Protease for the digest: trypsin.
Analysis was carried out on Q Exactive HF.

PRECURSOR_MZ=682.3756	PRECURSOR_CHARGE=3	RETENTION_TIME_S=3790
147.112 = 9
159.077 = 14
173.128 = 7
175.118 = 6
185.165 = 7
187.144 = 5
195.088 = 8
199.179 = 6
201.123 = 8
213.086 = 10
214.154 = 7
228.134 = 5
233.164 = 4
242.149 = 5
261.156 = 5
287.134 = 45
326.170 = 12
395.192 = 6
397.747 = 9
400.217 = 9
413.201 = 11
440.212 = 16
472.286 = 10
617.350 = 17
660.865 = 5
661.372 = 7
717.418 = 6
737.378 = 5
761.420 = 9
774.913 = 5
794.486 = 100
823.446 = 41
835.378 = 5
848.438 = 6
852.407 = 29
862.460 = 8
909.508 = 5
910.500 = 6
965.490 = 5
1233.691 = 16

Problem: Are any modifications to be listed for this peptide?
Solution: No modifications to list.

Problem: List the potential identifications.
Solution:
  SAQLPDLSPNLDPPKPSIR | 99%

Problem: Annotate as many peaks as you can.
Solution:
  794.486 y7
  287.134 b3
  823.446 y15²⁺
  617.350 y11²⁺
  1233.691 y11
  440.212 internal PNLD
  159.077 b2
  326.170 internal LPD
  413.201 internal PDLS
  472.286 y4
  213.086 internal PD
  400.217 b4
  397.747 y7²⁺
  201.123 internal LS
  173.128 internal LS-CO
  661.372 y12²⁺ isotope
  214.154 internal QL-CO
  175.118 y1
  242.149 internal QL
  228.134 y4-NH3²⁺
  774.913 y14²⁺
  909.508 y8
  660.865 y12²⁺

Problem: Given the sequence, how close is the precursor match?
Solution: m/z calculated: 682.3724. Resulting error: +4.7 ppm.

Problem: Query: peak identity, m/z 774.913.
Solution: The annotation at m/z 774.913 is y14²⁺, which stands for the last 14 residues (DLSPNLDPPKPSIR), charge 2+.

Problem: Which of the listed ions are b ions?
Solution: b2, b3 and b4.

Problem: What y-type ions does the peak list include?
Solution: y1, y4, y7, y8, y11, y12, y14 and y15.